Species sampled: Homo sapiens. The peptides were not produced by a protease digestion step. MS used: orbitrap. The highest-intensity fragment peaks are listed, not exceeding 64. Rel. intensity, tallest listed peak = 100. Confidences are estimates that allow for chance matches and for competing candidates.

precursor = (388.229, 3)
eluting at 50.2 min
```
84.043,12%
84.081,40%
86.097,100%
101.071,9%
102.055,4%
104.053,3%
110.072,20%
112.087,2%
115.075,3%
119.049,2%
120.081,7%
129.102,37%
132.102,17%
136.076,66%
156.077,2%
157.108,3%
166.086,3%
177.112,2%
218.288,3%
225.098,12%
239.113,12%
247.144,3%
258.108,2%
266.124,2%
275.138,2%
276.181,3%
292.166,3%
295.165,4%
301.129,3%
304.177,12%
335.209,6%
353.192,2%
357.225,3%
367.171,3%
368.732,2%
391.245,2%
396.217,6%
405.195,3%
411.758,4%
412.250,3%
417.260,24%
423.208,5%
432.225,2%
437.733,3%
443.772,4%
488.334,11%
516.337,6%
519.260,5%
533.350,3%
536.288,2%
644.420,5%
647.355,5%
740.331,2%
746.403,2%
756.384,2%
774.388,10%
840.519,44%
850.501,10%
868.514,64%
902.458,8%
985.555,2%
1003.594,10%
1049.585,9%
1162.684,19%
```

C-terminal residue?
Leucine or isoleucine [L/I].

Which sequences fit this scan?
{"RFLVKSHYI": 0.99}

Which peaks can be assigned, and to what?
mz,ion
84.081,imm K-NH3
86.097,imm L/I
110.072,imm H
112.087,imm R-NH3
120.081,imm F
132.102,y1+
136.076,imm Y
225.098,internal-SH
276.181,a2+
295.165,y2+
301.129,internal-HY
304.177,b2+
353.192,internal-KSH
357.225,b6-H2O++
417.260,b3+
432.225,y3+
488.334,a4+
516.337,b4+
519.260,y4+
644.420,b5+
647.355,y5+
840.519,a7+
850.501,b7-H2O+
868.514,b7+

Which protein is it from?
DNA-binding protein RFX7 (RFX7, Q2KHR2), residues 246 to 254.

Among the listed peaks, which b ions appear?
b2, b3, b4, b5 and b7.

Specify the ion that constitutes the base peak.
The peak at m/z 86.097 comes from imm L/I, that is, the immonium ion of leucine or isoleucine.